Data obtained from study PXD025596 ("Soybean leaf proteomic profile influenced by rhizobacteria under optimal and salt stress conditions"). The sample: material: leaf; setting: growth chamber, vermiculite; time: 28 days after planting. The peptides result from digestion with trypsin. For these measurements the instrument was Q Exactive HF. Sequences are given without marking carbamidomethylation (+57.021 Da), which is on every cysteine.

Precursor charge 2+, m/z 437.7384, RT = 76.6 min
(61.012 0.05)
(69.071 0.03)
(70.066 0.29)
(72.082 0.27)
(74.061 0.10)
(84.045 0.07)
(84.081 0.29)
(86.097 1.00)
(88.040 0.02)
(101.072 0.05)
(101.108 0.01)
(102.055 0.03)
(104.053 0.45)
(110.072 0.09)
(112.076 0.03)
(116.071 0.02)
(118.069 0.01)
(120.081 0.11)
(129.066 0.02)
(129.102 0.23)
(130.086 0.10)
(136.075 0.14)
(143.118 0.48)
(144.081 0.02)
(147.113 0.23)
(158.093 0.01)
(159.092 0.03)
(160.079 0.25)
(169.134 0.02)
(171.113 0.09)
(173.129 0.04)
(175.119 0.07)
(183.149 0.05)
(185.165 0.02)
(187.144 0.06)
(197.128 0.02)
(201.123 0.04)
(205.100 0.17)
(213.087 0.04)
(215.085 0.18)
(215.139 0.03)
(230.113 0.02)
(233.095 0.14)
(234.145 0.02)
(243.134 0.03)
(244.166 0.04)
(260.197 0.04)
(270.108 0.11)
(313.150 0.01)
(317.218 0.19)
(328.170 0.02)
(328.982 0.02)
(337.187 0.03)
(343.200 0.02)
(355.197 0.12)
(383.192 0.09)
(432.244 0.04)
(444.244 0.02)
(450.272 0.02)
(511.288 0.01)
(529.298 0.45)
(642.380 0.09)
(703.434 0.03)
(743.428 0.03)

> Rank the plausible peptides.
MTIPDGLK
Probability correct: 99%

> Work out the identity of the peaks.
[(86.10, "immonium L/I"), (143.12, "internal GL-CO"), (104.05, "immonium M"), (529.30, "y5"), (84.08, "immonium K-NH3"), (70.07, "immonium P"), (129.10, "y1-H2O"), (147.11, "y1"), (317.22, "y3"), (215.09, "b2-H2O"), (205.10, "a2"), (233.10, "b2"), (270.11, "internal PDG"), (130.09, "y1-NH3"), (74.06, "immonium T"), (171.11, "internal GL"), (383.19, "internal IPDG"), (642.38, "y6"), (187.14, "internal TI-CO"), (260.20, "y2"), (432.24, "y4"), (213.09, "internal PD"), (215.14, "internal TI"), (743.43, "y7"), (88.04, "immonium D"), (328.17, "b3-H2O"), (197.13, "internal TI-H2O"), (101.11, "immonium K"), (511.29, "y5-H2O")]

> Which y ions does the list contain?
y1, y2, y3, y4, y5, y6 and y7.

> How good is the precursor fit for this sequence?
Against the calculated m/z of 437.7388, the error is -0.8 ppm.

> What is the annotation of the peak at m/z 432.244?
Assignment for m/z 432.244: y4, i.e. the last 4 residues (DGLK), charge 1+.